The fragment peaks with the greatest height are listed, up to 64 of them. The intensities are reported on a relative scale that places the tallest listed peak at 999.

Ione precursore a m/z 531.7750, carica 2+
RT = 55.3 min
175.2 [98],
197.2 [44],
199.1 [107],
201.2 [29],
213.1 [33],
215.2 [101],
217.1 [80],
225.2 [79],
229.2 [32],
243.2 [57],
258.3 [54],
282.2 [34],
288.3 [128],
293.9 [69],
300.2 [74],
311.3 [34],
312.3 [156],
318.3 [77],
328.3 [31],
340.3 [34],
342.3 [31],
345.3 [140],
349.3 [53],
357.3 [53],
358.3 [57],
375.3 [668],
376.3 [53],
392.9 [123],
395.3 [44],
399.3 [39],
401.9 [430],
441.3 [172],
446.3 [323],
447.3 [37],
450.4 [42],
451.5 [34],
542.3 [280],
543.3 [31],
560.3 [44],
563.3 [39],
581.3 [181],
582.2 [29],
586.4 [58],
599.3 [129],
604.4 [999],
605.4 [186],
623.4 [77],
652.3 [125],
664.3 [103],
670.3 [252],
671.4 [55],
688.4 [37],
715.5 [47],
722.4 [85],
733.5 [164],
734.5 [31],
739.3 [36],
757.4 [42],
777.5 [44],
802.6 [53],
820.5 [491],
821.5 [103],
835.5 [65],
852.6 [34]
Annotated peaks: 175.2: y1 +R; 288.3: y2 +L; 375.3: y3 +S; 446.3: y4 +A; 604.4: y6 +TG; 733.5: y7 +E; 820.5: y8 +S; 243.2: b2 +EL; 560.3: b5 +SET; 688.4: b7 +GA; 357.3: y3-H2O; 586.4: y6-H2O; 715.5: y7-H2O; 802.6: y8-H2O; 401.9: y8-H2O(2+); 225.2: b2-H2O; 312.3: b3-H2O; 441.3: b4-H2O; 542.3: b5-H2O; 599.3: b6-H2O; 670.3: b7-H2O; 757.4: b8-H2O; 215.2: a2; 376.3: y3+i; 447.3: y4+i; 543.3: b5-H2O+i; 605.4: y6+i; 671.4: b7-H2O+i; 734.5: y7+i; 821.5: y8+i
Interpretation: ELSETGASLR
Match confidence: secure, 99%
Precursor mass error: +0.1 ppm
Explained intensity: 72%
Backbone bonds with an ion: 8 of 9
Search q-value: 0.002
Protein's organism: Bdellovibrio bacteriovorus

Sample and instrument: Sample conditions: organism: Bdellovibrio bacteriovorus; material: cells; extract: sucrose gradient top fraction (soluble cytosolic proteins); method: LTQ Orbitrap Velos, CID, 120 min stepped gradient. Digestion was done with trypsin. Note that fragmentation was by CID. Fragment masses are of low resolution, good to about 0.5 m/z.